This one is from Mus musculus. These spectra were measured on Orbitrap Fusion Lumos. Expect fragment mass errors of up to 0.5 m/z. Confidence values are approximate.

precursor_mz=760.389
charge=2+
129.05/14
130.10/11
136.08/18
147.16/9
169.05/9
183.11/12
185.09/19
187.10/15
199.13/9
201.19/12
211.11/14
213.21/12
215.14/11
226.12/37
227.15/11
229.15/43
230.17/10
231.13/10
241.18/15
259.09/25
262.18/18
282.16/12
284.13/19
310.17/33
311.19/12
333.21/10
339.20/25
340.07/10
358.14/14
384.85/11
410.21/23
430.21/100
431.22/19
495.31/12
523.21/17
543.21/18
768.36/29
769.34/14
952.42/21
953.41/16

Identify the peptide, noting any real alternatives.
[-17.0265]-QVVEEPSPQLPADK
Posterior probability: 0.99

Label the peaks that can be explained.
430.21 y4, 310.17 b3, 768.36 y7, 952.42 y9, 431.22 y4 isotope, 262.18 y2, 543.21 y5, 953.41 y9 isotope, 769.34 y7 isotope, 211.11 b2, 129.05 y1-18, 183.11 a2, 282.16 a3, 384.85 y7^2+, 333.21 y3, 147.16 y1

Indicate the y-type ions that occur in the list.
y1, y2, y3, y4, y5, y7 and y9.